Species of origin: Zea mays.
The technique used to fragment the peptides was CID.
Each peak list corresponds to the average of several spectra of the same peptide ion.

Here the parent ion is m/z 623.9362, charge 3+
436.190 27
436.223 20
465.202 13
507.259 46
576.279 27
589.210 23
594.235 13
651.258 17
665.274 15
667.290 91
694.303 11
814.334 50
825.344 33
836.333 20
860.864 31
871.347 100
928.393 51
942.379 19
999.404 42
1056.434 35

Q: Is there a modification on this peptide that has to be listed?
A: Yes, record carbamidomethylation on C6 and carbamidomethylation on C16.

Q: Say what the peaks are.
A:
589.210	y5
871.347	y8 +GPQ
942.379	y9 +A
999.404	y10 +G
436.223	b4
507.259	b5 +A
667.290	b6 +C(+57.02)
436.190	b8^2+ +FG
928.393	b9 +G
1056.434	b11 +AG
825.344	b16^2+
860.864	b17^2+ +A
594.235	internal PQHAC(+57.02)
665.274	internal PQHAC(+57.02)A

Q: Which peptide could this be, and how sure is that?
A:
* NHALAC(+57.02)FGGAGPQHAC(+57.02)AM: 99%

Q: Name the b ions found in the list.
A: b4, b5, b6, b8, b9, b11, b16 and b17.

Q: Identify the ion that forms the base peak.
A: The identity of the m/z 871.347 peak is y8: the last 8 residues (GPQHACAM), charge 1+.

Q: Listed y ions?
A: y5, y8, y9 and y10.